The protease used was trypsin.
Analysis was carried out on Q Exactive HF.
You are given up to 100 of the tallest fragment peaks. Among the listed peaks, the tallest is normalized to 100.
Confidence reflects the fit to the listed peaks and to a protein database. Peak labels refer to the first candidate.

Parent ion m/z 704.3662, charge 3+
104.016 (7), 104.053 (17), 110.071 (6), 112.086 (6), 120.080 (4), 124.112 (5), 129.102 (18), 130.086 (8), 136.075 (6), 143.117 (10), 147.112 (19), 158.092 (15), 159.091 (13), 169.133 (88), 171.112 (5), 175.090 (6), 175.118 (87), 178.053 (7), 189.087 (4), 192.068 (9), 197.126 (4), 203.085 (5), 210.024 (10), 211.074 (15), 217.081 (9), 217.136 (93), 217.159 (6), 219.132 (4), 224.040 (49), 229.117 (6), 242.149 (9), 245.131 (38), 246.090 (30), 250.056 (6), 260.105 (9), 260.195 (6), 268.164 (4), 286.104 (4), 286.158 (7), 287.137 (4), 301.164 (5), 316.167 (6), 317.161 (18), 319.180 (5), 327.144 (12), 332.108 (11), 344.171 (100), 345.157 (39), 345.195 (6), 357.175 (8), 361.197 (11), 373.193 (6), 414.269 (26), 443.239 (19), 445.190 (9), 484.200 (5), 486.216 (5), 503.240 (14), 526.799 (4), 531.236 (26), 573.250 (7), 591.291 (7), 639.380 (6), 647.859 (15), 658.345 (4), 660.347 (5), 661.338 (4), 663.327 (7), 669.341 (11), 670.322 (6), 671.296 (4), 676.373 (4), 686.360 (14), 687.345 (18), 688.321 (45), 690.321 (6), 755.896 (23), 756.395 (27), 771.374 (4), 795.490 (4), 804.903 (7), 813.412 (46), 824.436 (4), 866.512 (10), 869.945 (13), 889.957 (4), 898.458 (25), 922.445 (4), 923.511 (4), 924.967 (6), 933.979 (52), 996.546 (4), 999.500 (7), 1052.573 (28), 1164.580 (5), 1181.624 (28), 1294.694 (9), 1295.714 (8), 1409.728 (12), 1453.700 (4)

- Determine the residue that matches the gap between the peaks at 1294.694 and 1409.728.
  The gap comes to 115.034. The residue that fits is aspartate (D), residue mass 115.027.

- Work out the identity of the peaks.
  y1: 147.112
y2: 260.195
y4: 414.269
y6: 639.380
y7: 795.490
y8: 866.512
y10: 1052.573
y10^2: 526.799
y11: 1181.624
y12: 1294.694
y12^2: 647.859
y13: 1409.728
y14^2: 755.896
y15^2: 813.412
y16^2: 869.945
y17^2: 898.458
y18^2: 933.979
y19^2: 999.500
b2: 245.131
b3: 316.167
b4: 373.193
y1-H2O: 129.102
y1-NH3: 130.086
y11-NH3: 1164.580
y15-NH3^2: 804.903
y17-NH3^2: 889.957
y18-H2O^2: 924.967
a2: 217.136
a4: 345.195
internal AGI: 242.149
internal MAG: 260.105
internal PGI: 268.164
internal DTD: 332.108
internal AGID: 357.175
internal IDTD: 445.190
imm. M: 104.053
imm. R-NH3: 112.086
y14^2 13C: 756.395

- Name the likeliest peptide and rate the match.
  IMAGIDTDIEGEARPQPGIK
Probability: 99%

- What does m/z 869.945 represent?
  The identity of the m/z 869.945 peak is y16^2: the last 16 residues (IDTDIEGEARPQPGIK), charge 2+.

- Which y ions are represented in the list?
  y1, y2, y4, y6, y7, y8, y10, y11, y12, y13, y14, y15, y16, y17, y18 and y19.

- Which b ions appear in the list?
  b2, b3 and b4.